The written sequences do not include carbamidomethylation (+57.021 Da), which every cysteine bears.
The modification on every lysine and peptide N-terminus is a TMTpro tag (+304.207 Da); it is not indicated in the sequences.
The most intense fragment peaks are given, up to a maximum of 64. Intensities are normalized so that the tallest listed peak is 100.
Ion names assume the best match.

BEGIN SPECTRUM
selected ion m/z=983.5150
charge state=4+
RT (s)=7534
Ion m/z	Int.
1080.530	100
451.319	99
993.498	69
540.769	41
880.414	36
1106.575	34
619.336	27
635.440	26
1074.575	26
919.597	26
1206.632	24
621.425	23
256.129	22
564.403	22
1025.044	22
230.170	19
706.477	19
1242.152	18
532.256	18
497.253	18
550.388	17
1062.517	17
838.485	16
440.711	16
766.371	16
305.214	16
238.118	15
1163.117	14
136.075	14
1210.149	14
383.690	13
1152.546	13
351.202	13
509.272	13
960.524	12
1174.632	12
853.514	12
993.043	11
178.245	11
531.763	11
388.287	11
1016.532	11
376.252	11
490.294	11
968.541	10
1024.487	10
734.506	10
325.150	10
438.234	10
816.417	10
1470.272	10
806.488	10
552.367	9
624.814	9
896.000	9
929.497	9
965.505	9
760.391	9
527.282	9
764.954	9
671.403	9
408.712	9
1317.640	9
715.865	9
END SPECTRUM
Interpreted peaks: [(451.319, "y_1+"), (564.403, "y_2+"), (635.440, "y_3+"), (706.477, "y_4+"), (853.514, "y_5+"), (968.541, "y_6+"), (764.954, "y_8++"), (838.485, "y_9++"), (896.000, "y_10++"), (960.524, "y_11++"), (1025.044, "y_12++"), (1106.575, "y_13++"), (1163.117, "y_14++"), (1206.632, "y_15++"), (1242.152, "y_16++"), (376.252, "b_1+"), (490.294, "b_2+"), (619.336, "b_3+"), (766.371, "b_4+"), (880.414, "b_5+"), (993.498, "b_6+"), (1080.530, "b_7+"), (806.488, "y_9-CH4SO++"), (993.043, "y_12-CH4SO++"), (1016.532, "y_12-NH3++"), (1074.575, "y_13-CH4SO++"), (1174.632, "y_15-CH4SO++"), (1210.149, "y_16-CH4SO++"), (816.417, "b_5-CH4SO+"), (929.497, "b_6-CH4SO+"), (1062.517, "b_7-H2O+"), (1317.640, "b_10-H2O+"), (965.505, "a_6+"), (238.118, "internal-SPA-H2O"), (256.129, "internal-SPA"), (527.282, "internal-PASLAS"), (136.075, "immonium Y"), (305.214, "intact tag")]
Proposed sequence: ANEM[Oxidation]NISPASLASLYEEDFKQDM[Oxidation]AALK, 0.99
Modified residues: oxidation on M4 and oxidation on M23
Calculated mass: 3930.0212 Da
Precursor error: +2.5 ppm
Share of listed intensity explained: 69%
Backbone bonds with an ion: 22 of 26
Organism: Homo sapiens
Measured neutral mass: 3930.031 Da

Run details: The sample was sourced from Homo sapiens. Recorded for this sample: strain: GSC456; material: glioblastoma stem cells; health: glioblastoma; fraction: 04. Cleaved with trypsin. Instrument and fragmentation method: Orbitrap Fusion Lumos, HCD.